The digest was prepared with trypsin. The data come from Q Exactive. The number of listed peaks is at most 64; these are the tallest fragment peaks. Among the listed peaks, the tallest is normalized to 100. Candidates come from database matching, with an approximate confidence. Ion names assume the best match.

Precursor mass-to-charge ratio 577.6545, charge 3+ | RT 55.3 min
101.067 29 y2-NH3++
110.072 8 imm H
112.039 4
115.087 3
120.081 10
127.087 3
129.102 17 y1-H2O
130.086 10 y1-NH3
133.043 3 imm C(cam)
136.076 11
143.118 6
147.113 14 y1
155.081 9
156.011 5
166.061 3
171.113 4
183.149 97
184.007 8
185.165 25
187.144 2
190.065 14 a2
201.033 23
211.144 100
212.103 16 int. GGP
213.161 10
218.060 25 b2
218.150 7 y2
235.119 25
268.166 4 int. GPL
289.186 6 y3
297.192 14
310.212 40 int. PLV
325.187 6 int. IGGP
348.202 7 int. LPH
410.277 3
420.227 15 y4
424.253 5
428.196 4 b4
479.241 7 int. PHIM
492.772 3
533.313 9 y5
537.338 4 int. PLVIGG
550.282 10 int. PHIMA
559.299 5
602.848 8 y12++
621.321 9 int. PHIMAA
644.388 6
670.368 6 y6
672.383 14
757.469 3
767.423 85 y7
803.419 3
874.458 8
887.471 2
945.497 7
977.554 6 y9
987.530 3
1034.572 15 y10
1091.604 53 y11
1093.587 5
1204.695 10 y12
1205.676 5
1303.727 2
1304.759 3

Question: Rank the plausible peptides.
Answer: GC(+57.02)PLVIGGPLPHIMAAK [high, 99%]

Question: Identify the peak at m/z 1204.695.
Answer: Peak m/z 1204.695 -> y12: the last 12 residues (IGGPLPHIMAAK), charge 1+.

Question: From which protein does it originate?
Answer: Serine hydroxymethyltransferase (glyA, S6A353, Treponema pedis), residues 317 to 333.

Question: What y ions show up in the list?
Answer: y1, y2, y3, y4, y5, y6, y7, y9, y10, y11 and y12.